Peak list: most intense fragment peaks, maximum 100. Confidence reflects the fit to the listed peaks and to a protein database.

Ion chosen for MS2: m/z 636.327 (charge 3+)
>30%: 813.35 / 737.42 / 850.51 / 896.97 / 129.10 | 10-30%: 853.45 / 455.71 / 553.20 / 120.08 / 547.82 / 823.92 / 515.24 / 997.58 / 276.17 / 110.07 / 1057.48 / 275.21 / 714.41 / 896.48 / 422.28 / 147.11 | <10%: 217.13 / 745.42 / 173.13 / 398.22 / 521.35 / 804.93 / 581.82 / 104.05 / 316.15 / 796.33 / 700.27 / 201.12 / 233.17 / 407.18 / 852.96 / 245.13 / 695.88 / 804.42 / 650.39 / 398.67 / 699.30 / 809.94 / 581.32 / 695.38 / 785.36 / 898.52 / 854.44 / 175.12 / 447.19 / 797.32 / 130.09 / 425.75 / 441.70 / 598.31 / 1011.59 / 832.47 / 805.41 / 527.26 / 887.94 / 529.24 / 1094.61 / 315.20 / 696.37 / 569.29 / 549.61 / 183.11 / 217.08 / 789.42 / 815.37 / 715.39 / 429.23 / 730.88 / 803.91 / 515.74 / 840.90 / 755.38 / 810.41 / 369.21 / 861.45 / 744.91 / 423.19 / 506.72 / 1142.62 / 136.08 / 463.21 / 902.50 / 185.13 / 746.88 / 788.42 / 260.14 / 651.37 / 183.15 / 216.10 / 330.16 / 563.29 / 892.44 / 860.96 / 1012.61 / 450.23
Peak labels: 110.07 -> imm. H | 120.08 -> imm. F | 129.10 -> y1-H2O+ | 130.09 -> y1-NH3+ | 147.11 -> y1+ | 173.13 -> int. LS-CO | 183.11 -> int. LS-H2O | 201.12 -> int. LS | 217.08 -> int. SE | 217.13 -> int. PF-CO | 233.17 -> a2+ | 245.13 -> int. PF | 275.21 -> y2+ | 276.17 -> int. FK | 316.15 -> int. SEV | 369.21 -> y6++ | 398.22 -> b3+ | 398.67 -> b7-NH3++ | 407.18 -> b7++ | 422.28 -> y3+ | 425.75 -> y7++ | 447.19 -> b8-NH3++ | 455.71 -> b8++ | 521.35 -> y4+ | 527.26 -> b4+ | 529.24 -> b9++ | 547.82 -> y9++ | 650.39 -> y5+ | 699.30 -> b6+ | 737.42 -> y6+ | 746.88 -> y13-NH3++ | 755.38 -> y13++ | 785.36 -> a7+ | 796.33 -> b7-NH3+ | 813.35 -> b7+ | 823.92 -> y14++ | 850.51 -> y7+ | 997.58 -> y8+ | 1057.48 -> b9+ | 1094.61 -> y9+
Proposed sequence: IFHEGDNPFLSEVFKK - 0.90
Modified residues: none; Molecular formula: C90H131N21O25; Monoisotopic mass: 1905.9625 Da; Share of listed intensity explained: 59%; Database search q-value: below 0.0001; Protein match: Transcription termination factor FttA (fttA, Q6LZD5); Protein positions: 468-483; Precursor neutral mass: 1905.959 Da

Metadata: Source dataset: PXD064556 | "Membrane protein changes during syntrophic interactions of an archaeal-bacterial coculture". The study covers Nitratidesulfovibrio vulgaris str. Hildenborough and Methanococcus maripaludis S2. The protease used was trypsin. Fragment spectra were generated by HCD and measured on Orbitrap Exploris 480.